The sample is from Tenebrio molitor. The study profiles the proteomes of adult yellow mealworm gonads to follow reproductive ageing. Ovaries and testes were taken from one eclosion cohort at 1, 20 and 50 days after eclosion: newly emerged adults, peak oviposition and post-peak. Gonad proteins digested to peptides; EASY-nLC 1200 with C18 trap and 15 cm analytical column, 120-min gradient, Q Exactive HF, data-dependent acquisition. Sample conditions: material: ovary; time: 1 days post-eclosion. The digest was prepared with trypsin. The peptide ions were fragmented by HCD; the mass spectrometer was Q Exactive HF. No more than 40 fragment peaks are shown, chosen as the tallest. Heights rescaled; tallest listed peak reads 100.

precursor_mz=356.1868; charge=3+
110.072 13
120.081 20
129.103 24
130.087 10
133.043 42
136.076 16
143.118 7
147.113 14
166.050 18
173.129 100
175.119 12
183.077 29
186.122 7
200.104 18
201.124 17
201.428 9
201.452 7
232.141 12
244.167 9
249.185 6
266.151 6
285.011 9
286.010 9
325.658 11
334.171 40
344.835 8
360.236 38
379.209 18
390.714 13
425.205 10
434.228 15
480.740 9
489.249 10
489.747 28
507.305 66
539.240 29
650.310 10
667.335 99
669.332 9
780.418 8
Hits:
- AQSLC(cam)FGRK (99%)
PTMs: carbamidomethylation on C5
Chemical formula: C45H75N15O13S
Labelled peaks: {"immonium F": 120.08, "y1-H2O": 129.10, "y1-NH3": 130.09, "immonium C(cam)": 133.04, "y1": 147.11, "int. SL-CO": 173.13, "b2-NH3": 183.08, "b2": 200.10, "int. SL": 201.12, "y5-NH3++": 325.66, "y5++": 334.17, "y3": 360.24, "y6++": 390.71, "y7++": 434.23, "y8-H2O++": 489.25, "y8-NH3++": 489.75, "y4": 507.31, "y5-NH3": 650.31, "y5": 667.34, "y6": 780.42}